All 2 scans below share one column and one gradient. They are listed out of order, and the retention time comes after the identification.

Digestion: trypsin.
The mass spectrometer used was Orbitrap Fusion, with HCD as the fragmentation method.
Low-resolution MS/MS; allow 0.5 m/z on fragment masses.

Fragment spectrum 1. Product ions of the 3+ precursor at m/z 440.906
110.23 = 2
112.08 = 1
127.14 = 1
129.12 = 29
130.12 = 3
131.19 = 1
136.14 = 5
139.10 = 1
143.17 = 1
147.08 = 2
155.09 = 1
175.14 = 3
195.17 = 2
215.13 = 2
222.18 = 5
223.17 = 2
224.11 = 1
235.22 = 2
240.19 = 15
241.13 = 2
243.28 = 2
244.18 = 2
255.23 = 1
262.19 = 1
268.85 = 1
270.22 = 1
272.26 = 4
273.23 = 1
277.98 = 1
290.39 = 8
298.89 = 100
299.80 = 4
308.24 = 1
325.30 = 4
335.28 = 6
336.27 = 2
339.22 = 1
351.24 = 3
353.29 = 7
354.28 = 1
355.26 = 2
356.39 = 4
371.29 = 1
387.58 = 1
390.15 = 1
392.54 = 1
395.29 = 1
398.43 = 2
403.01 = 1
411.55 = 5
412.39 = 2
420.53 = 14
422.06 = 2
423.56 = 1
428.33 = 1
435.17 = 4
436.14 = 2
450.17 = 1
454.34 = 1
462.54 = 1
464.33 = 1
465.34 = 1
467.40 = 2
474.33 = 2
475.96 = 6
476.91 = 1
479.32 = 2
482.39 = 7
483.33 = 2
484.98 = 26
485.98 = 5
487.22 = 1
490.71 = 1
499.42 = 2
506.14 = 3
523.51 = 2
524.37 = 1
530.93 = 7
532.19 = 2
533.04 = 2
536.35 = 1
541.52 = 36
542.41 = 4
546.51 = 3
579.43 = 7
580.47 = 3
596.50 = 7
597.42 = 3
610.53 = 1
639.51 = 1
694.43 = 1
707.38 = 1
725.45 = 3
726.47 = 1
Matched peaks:
175.14  y1
222.18  b2-H2O
240.19  b2
272.26  y2
298.89  y5²⁺
325.30  a3
335.28  b3-H2O
353.29  b3
354.28  b3 iso1
356.39  y6²⁺
420.53  y7²⁺
484.98  y8²⁺
541.52  y9²⁺
579.43  y5-NH3
580.47  y5-NH3 iso1
725.45  b6
726.47  b6 iso1
Best match: [-17.0265]-QKLEQDPARPR, 0.99
Retention time: 23.9 min

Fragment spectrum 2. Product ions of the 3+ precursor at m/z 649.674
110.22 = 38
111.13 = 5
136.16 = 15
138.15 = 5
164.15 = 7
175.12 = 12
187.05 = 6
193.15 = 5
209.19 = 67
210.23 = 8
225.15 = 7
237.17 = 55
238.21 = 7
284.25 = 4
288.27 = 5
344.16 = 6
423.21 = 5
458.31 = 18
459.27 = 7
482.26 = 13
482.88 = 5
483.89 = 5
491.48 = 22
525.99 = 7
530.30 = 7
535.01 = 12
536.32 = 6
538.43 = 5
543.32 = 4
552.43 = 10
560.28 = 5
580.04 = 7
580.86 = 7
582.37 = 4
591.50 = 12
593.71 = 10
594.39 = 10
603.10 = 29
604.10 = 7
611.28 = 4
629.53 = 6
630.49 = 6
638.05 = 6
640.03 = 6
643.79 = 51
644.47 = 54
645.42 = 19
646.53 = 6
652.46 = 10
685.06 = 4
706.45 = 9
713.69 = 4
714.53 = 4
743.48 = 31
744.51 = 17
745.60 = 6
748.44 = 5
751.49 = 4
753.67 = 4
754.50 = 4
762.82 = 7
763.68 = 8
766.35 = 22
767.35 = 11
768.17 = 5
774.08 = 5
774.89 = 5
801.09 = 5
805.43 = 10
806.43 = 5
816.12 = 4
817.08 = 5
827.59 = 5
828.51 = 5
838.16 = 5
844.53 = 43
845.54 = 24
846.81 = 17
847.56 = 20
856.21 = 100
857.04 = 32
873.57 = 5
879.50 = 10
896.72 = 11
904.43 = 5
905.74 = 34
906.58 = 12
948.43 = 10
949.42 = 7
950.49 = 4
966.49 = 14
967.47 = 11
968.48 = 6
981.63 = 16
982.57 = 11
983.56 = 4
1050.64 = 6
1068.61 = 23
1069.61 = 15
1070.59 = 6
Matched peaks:
110.22  Imm-H
175.12  y1
209.19  a2
237.17  b2
288.27  y2
423.21  b4
458.31  y4
459.27  y4 iso1
482.26  y8-H2O²⁺
483.89  b9²⁺
491.48  y8²⁺
535.01  y9²⁺
536.32  b5
552.43  b10²⁺
591.50  y10²⁺
603.10  b11²⁺
643.79  parent-H2O³⁺
644.47  y5
645.42  y5 iso1
652.46  b12²⁺
706.45  y12²⁺
743.48  y6
744.51  y6 iso1
766.35  b7
767.35  b7 iso1
774.08  b14²⁺
844.53  y7
845.54  y7 iso1
856.21  y15²⁺
879.50  b8
896.72  y16-H2O²⁺
905.74  y16²⁺
948.43  b9-H2O
949.42  b9-H2O iso1
966.49  b9
981.63  y8
982.57  y8 iso1
1050.64  y9-H2O
1068.61  y9
1069.61  y9 iso1
Best match: HVGELDDISHTVWGIIR, 0.99
Retention time: 94.1 min